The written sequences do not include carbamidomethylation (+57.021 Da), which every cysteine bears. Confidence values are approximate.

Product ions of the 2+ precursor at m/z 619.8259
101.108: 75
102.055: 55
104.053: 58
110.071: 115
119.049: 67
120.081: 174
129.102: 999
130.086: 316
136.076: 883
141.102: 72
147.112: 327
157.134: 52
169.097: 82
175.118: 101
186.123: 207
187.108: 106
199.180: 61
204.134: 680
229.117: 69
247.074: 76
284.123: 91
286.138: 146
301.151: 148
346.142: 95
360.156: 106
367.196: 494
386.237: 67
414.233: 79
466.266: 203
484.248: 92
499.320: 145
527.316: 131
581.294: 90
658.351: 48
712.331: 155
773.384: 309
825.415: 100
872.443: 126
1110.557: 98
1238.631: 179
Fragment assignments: {"y1-H2O": 129.102, "imm. Y": 136.076, "y2": 204.134, "y3": 367.196, "y1": 147.112, "y1-NH3": 130.086, "b7": 773.384, "b2": 186.123, "y4": 466.266, "y6": 712.331, "b3": 301.151, "int GDL": 286.138, "a5": 499.320, "b5": 527.316, "y2-NH3": 187.108, "int IMD": 360.156, "y7": 825.415, "int MDV": 346.142, "b3-NH3": 284.123, "y5": 581.294, "b2-NH3": 169.097, "b4": 414.233, "int MD": 247.074, "a1": 101.108, "int DL": 229.117, "a4": 386.237, "imm. M": 104.053, "b6": 658.351}
Best candidate: KGDLIMDVYGK
Probability: 0.99
Elemental formula: C55H91N13O17S; Explained intensity: 84%; Backbone bonds with an ion: 9 of 10; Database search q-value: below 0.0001; From protein: thymidine phosphorylase (HMPREF9195_00542, A0AA87TFQ6); Measured neutral mass: 1237.637 Da

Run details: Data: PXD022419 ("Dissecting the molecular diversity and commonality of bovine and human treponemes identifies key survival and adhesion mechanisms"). Experimental condition: material: cell pellet. Proteins were proteolysed with trypsin. Source instrument: Q Exactive.